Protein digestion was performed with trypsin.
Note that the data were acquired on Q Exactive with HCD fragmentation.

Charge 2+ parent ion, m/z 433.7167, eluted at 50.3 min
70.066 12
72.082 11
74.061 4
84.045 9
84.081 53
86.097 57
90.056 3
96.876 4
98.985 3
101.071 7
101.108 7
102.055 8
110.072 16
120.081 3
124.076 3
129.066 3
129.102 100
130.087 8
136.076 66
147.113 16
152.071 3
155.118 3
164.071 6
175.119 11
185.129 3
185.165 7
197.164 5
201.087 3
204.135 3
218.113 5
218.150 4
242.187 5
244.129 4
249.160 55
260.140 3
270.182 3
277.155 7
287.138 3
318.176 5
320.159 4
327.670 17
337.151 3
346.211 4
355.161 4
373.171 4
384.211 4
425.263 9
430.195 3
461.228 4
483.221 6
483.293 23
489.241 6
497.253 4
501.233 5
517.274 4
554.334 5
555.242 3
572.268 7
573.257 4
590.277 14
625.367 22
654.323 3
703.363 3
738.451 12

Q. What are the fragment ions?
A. 90.06: y1 +A | 218.11: y2 +Q | 346.21: y3 +K | 461.23: y4 +D | 590.28: y5 +E | 703.36: y6 +I | 277.16: b2 +YI | 201.09: y2-NH3 | 572.27: y5-H2O | 573.26: y5-NH3 | 249.16: a2 | 355.16: int EDK-H2O | 373.17: int EDK | 501.23: int EDKQ | 84.05: imm(E-H2O) | 84.08: imm(K-NH3) | 86.10: imm(L/I) | 101.07: imm(Q) | 101.11: imm(K) | 102.06: imm(E) | 136.08: imm(Y)

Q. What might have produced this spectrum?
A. YIEDKQA - confident, 99%

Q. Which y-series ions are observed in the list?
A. y1, y2, y3, y4, y5 and y6.

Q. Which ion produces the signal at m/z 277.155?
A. The ion b2 accounts for m/z 277.155: the first 2 residues (YI), charge 1+.

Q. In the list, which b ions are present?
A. b2.

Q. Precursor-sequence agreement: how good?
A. The computed m/z is 433.7164; the error is therefore +0.8 ppm.